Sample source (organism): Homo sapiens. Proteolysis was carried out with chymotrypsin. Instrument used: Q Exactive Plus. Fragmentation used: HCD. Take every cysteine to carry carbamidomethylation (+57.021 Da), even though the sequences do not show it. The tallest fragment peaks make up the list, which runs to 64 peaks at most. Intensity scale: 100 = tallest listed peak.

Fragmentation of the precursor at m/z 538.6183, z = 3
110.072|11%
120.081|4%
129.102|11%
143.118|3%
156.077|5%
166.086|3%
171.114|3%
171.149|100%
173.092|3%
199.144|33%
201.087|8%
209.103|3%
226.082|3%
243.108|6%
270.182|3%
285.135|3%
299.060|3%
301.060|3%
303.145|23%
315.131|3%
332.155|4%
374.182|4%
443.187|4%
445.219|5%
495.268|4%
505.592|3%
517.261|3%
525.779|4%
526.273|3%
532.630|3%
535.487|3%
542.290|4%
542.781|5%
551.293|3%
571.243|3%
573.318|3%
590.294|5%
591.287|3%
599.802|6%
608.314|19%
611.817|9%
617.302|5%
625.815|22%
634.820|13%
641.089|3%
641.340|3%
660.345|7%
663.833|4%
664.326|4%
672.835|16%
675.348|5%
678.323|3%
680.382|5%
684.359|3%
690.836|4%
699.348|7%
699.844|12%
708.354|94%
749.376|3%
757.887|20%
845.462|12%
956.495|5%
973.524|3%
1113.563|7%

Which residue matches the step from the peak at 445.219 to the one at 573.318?
A difference of 128.099 is observed; it matches lysine (K), residue mass 128.095.

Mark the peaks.
y1 166.086
y2 303.145
y3 374.182
y4 445.219
y5 573.318
y6 660.345
y8 845.462
y9 973.524
y10^2+ 551.293
y11^2+ 608.314
y12^2+ 672.835
y13^2+ 708.354
y14^2+ 757.887
y14^3+ 505.592
b2 199.144
b3 270.182
y2-H2O 285.135
y9-NH3 956.495
y10-H2O^2+ 542.290
y10-NH3^2+ 542.781
y11-NH3^2+ 599.802
y12-H2O^2+ 663.833
y12-NH3^2+ 664.326
y13-H2O^2+ 699.348
y13-NH3^2+ 699.844
y14-NH3^2+ 749.376
a2 171.149
internal VA-CO 143.118
internal VA 171.114
internal AE-CO 173.092
internal AE 201.087
internal AH 209.103
internal NQ 243.108
internal AEN 315.131
internal AENQ 443.187
imm. H 110.072
imm. F 120.081

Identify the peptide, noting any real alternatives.
VVAENQQGKSKAAHF (0.99)